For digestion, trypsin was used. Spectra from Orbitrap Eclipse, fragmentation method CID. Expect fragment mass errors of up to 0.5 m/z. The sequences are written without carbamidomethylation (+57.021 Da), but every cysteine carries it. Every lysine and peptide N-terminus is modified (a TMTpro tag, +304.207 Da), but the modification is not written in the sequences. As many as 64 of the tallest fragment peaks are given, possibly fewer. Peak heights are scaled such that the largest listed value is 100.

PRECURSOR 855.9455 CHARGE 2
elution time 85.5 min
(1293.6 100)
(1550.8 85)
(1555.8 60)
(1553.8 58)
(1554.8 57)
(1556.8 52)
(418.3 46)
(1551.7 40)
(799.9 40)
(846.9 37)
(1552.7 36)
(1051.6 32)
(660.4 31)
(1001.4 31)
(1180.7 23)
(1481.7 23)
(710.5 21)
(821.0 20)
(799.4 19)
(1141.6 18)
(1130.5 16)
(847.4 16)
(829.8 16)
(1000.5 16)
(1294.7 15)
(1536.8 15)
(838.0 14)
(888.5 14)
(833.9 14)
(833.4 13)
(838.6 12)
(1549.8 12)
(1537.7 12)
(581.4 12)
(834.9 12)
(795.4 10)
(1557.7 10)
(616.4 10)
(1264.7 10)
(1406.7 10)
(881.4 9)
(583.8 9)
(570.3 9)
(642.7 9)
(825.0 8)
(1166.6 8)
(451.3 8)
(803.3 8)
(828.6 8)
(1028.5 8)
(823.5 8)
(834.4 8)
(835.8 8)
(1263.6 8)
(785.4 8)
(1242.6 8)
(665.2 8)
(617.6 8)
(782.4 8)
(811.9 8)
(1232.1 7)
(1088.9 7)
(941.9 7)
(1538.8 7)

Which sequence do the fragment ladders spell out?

At charge 2+, a precursor m/z of 855.9455 gives a neutral mass of 1709.876 Da.

The y-ion series, read from the C-terminus, with a start of 19.018 (water plus a proton):
y ion 570.3: +551.3 = a stretch of undetermined residues
y ion 1001.4: +431.1 = a stretch of undetermined residues
y ion 1130.5: +129.1 = E
y ion 1293.6: +163.1 = Y
Final y -> MH+: 417.3 = L/I with the terminal +304.21

We read the b series from the N-terminus, starting from a proton (1.007):
b1 418.3: +417.3 = L/I with the terminal +304.21
b2 581.4: +163.1 = Y
b3 710.5: +129.1 = E
b5 881.4: +170.9 = possibly G + N (order not shown)
b6 1028.5: +147.1 = F
b7 1141.6: +113.1 = L/I
b8 1242.6: +101.0 = T
b10 1536.8: +294.2 = possibly F + F, or F + M(+15.99), or M + Y, or M(+15.99) + M(+15.99) (order not shown)
(MH+ - H2O) less the final b ion: 156.1 = R

These singly charged ions give only part of the sequence: LYE[170.9 Da]FLT[294.2 Da]R. Leu and Ile weigh the same, so both are written L.

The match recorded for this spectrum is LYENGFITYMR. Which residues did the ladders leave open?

170.9 = NG (calculated 171.064)
294.2 = YM (calculated 294.104)
Calculated mass 1709.877 Da; observed 1709.876 Da.

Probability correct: 0.99
Labelled peaks: 418.3 b1, 451.3 y3-H2O, 570.3 y4, 581.4 b2, 665.2 y5-H2O, 710.5 b3, 846.9 precursor-H2O^2+, 881.4 b5, 1001.4 y8, 1028.5 b6, 1130.5 y9, 1141.6 b7, 1242.6 b8, 1293.6 y10, 1294.7 y10 isotope, 1536.8 b10, 1537.7 b10 isotope